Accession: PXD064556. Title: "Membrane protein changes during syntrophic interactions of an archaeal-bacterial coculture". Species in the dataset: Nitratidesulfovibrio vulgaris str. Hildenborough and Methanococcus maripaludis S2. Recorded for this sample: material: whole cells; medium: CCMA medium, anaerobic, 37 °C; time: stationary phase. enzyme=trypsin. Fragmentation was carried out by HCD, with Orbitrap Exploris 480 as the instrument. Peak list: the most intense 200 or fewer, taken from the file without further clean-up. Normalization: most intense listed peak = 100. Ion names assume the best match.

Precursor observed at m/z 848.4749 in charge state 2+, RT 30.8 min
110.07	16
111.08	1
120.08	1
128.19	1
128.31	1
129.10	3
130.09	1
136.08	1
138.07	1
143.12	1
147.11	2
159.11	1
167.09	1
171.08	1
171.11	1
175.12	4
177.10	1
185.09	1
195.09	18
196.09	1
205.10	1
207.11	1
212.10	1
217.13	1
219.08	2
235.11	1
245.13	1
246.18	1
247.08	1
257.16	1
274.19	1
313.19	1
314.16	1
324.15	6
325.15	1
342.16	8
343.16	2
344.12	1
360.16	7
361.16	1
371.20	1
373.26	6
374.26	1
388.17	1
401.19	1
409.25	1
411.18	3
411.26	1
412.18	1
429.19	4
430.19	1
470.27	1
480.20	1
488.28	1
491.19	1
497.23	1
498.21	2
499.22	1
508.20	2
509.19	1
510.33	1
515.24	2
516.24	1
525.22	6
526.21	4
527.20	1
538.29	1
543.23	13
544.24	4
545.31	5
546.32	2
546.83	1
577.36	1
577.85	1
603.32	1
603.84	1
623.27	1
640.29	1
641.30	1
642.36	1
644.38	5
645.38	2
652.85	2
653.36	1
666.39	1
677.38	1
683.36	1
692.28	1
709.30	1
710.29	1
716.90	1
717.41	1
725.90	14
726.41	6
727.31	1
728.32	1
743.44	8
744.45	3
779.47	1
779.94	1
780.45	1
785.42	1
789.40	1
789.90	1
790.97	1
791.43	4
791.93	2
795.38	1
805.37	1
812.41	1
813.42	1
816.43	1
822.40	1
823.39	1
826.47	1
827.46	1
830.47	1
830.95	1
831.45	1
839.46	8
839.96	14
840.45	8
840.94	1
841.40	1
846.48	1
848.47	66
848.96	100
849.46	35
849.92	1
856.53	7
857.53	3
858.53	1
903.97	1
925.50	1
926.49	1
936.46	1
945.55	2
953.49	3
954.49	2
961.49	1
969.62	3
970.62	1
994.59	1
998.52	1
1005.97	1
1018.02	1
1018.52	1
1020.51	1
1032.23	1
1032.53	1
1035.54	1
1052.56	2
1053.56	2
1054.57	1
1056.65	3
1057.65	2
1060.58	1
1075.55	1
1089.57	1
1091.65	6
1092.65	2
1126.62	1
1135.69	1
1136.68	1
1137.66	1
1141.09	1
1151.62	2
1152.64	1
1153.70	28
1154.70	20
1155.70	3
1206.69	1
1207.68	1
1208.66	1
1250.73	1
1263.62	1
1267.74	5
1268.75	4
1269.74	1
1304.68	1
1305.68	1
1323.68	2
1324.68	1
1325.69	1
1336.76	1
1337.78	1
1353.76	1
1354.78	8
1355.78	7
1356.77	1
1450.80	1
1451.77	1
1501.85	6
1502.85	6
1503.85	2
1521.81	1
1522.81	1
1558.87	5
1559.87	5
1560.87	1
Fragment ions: 848.96 p++ iso1 | 848.47 p++ | 849.46 p++ iso2 | 1153.70 y11 | 1154.70 y11 iso1 | 195.09 b2 | 110.07 imm(H) | 839.96 p-NH3++ | 543.23 b5 | 1354.78 y13 | 342.16 b3 | 743.44 y7 | 839.46 p-H2O++ | 856.53 y8 | 1355.78 y13 iso1 | 373.26 y3 | 1502.85 y14 iso1 | 324.15 b3-H2O | 525.22 b5-H2O | 1501.85 y14 | 1559.87 y15 iso1 | 1267.74 y12 | 545.31 y5 | 1558.87 y15 | 644.38 y6 | 175.12 y1 | 544.24 b5 iso1 | 1268.75 y12 iso1 | 429.19 b4 | 1056.65 y10 | 1155.70 y11 iso2 | 857.53 y8 iso1 | 969.62 y9 | 953.49 b9 | 744.45 y7 iso1 | 411.18 b4-H2O | 546.32 y5 iso1 | 1052.56 b10 | 1057.65 y10 iso1 | 954.49 b9 iso1 | 515.24 a5 | 1151.62 b11 | 343.16 b3 iso1 | 645.38 y6 iso1 | 1323.68 b13 | 1053.56 b10 iso1 | 1503.85 y14 iso2 | 1356.77 y13 iso2 | 120.08 imm(F) | 970.62 y9 iso1 | 167.09 a2 | 1560.87 y15 iso2 | 196.09 b2 iso1 | 1324.68 b13 iso1 | 1152.64 b11 iso1 | 822.40 b8-H2O | 640.29 b6 | 325.15 b3-H2O iso1 | 727.31 b7 | 374.26 y3 iso1 | 577.36 y11++ | 430.19 b4 iso1 | 177.10 int. GF-CO | 1269.74 y12 iso2 | 488.28 y4 | 710.29 b7-NH3 | 205.10 int. GF | 314.16 a3 | 111.08 imm(H) iso1 | 1336.76 y13-H2O | 577.85 y11++ iso1 | 412.18 b4-H2O iso1 | 780.45 y15++ iso1 | 1522.81 b15 iso1 | 235.11 int. FS | 1135.69 y11-H2O | 401.19 a4 | 274.19 y2 | 207.11 int. FS-CO | 709.30 b7-H2O | 516.24 a5 iso1 | 936.46 b9-NH3 | 257.16 y2-NH3 | 1325.69 b13 iso2 | 371.20 int. VVGD | 1054.57 b10 iso2 | 623.27 b6-NH3 | 1035.54 b10-NH3 | 728.32 b7 iso1 | 1521.81 b15 | 510.33 int. PSLIV | 411.26 int. PSLI | 858.53 y8 iso2 | 212.10 int. NP | 1208.66 b12 | 185.09 int. PS | 779.94 y15++
Candidate peptides: {"HGFSNPSLIVVGDVVR": "90%"}
PTMs: none; Molecular formula: C76H122N22O22; Theoretical neutral mass: 1694.9104 Da; Backbone bonds with an ion: 15 of 15; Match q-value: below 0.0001; Protein match: uroporphyrinogen-III C-methyltransferase (DVU_0734, Q72E45); Observed mass: 1694.935 Da; Order not fixed by the main ion series: none